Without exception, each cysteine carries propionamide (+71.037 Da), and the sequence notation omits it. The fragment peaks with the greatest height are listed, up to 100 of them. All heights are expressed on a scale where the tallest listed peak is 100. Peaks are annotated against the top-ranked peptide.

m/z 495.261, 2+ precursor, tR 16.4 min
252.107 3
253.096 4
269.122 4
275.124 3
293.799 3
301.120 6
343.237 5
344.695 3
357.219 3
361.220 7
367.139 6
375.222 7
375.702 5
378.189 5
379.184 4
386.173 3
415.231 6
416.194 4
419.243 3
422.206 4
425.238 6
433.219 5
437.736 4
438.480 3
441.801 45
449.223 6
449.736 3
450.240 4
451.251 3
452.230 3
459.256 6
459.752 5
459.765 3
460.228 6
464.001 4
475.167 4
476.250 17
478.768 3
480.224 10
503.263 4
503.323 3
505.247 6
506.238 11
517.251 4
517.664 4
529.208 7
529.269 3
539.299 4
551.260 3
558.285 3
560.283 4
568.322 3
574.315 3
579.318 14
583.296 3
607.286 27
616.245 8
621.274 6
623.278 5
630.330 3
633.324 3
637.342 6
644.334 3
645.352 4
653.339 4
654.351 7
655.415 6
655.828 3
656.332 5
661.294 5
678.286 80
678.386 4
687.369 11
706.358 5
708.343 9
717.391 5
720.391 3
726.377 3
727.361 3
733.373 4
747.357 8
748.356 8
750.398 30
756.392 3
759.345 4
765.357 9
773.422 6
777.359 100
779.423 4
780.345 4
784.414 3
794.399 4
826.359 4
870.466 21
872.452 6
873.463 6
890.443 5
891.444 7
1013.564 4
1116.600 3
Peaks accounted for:
y4 449.223
y5 +G 506.238
y6 +D 621.274
y7 +G 678.286
y8 +V 777.359
y9 +I 890.443
y8-H2O 759.345
Sequence: VIVGDGACGK
Posterior probability: 0.99
Formula: C41H72N12O14S
Share of listed intensity explained: 28%
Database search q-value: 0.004
Termini: one end was not made by the enzyme

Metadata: Organism: Homo sapiens. Experimental condition: material: cerebral cortex; clinical group: Alzheimer disease; extract: sarkosyl-insoluble fraction. Digestion protease: trypsin. Acquisition instrument: timsTOF Pro.